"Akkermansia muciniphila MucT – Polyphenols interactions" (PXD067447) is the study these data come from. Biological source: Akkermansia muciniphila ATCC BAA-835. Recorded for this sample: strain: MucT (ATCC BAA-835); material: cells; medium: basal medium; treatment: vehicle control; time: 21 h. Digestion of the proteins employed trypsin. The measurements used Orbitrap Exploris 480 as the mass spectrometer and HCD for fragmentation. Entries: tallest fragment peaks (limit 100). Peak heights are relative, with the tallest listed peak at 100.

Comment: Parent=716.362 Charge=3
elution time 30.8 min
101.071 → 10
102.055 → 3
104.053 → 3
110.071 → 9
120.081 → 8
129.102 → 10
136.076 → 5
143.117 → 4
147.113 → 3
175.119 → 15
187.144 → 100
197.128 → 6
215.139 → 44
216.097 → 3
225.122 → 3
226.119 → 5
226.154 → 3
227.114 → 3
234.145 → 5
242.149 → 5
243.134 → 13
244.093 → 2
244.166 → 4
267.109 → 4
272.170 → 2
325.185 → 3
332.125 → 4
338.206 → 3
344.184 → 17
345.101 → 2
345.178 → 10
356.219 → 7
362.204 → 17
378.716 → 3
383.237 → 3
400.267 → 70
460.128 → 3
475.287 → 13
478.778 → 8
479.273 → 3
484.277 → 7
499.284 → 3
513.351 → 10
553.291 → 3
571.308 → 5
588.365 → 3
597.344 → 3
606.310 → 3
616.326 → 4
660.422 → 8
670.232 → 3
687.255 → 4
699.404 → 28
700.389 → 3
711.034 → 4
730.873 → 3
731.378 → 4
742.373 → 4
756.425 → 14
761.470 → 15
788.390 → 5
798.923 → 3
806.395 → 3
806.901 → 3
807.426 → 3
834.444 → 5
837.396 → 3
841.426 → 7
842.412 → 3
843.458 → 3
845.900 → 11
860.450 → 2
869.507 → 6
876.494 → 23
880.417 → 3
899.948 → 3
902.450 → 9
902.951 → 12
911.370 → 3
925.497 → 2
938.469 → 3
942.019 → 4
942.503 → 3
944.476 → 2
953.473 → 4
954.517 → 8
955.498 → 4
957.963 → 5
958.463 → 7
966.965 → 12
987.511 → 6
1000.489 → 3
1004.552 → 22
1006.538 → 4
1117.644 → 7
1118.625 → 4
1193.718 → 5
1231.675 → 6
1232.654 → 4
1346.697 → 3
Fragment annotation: immonium Q at 101.071; immonium E at 102.055; immonium F at 120.081; y(1) at 175.119; a(2) at 187.144; b(2)-H2O at 197.128; b(2) at 215.139; int QD-CO at 216.097; int LE-H2O at 225.122; int PK at 226.154; int LQ at 242.149; int LE at 243.134; int QD at 244.093; int LEL-H2O at 338.206; b(3) at 344.184; int LEL at 356.219; y(3)-NH3 at 383.237; y(3) at 400.267; int DDND at 460.128; y(4) at 513.351; y(5) at 660.422; y(12)++ at 730.873; y(12)++ iso1 at 731.378; y(6) at 761.470; y(13)++ at 788.390; y(14)-NH3++ at 837.396; y(14)++ at 845.900; y(7) at 876.494; y(15)++ at 902.450; y(15)++ iso1 at 902.951; y(16)-H2O++ at 957.963; y(16)-NH3++ at 958.463; y(16)++ at 966.965; y(8)-NH3 at 987.511; y(8) at 1004.552; y(9) at 1117.644; y(10) at 1231.675; y(11) at 1346.697
Candidate peptides:
  TLELDDNDNLQDTFIPKR | 0.99
Chemical formula: C92H147N25O34
Calculated mass: 2146.0542 Da
Intensity explained: 61%
Bonds covered: 15 of 17
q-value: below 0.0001
Species: Akkermansia muciniphila
Measured neutral mass: 2146.064 Da
Stretches of unproven order: T1-L2, P16-K17